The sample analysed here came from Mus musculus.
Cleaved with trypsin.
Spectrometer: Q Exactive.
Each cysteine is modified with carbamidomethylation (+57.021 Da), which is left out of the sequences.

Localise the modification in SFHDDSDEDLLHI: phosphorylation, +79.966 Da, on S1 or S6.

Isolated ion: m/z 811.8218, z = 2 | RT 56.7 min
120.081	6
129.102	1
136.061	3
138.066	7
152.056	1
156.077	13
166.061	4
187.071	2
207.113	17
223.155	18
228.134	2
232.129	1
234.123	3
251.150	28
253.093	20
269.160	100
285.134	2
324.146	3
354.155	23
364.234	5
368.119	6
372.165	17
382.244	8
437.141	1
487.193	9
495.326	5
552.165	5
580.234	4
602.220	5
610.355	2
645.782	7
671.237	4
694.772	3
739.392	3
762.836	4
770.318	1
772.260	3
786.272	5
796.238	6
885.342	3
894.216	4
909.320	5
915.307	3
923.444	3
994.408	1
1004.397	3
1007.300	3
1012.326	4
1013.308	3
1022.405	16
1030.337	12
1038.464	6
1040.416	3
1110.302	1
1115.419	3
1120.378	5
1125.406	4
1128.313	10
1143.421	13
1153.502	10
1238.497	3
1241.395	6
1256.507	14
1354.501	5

S6 carries the modification: SFHDDS(ph)DEDLLHI. The evidence from b3 at 372.165, b4 at 487.193 and b5 at 602.220 fits S6 and not S1.

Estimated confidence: 99%
Fragment ions: immonium F (120.081) | a2 (207.113) | y2-H2O (251.150) | int(HD) (253.093) | y2 (269.160) | int(FH) (285.134) | b3-H2O (354.155) | y3-H2O (364.234) | int(HDD) (368.119) | b3 (372.165) | y3 (382.244) | b4 (487.193) | y4 (495.326) | b5 (602.220) | y5 (610.355) | y11-H3PO4 2+ (645.782) | b6-H3PO4 (671.237) | y11 2+ (694.772) | y6 (739.392) | precursor-H3PO4 2+ (762.836) | b7-H3PO4 (786.272) | b8-H3PO4 (915.307) | y8-H3PO4 (923.444) | b9-H3PO4 (1030.337) | y9-H3PO4 (1038.464) | b9-H2O (1110.302) | b9 (1128.313) | b10-H3PO4 (1143.421) | y10-H3PO4 (1153.502) | b10 (1241.395) | b11-H3PO4 (1256.507)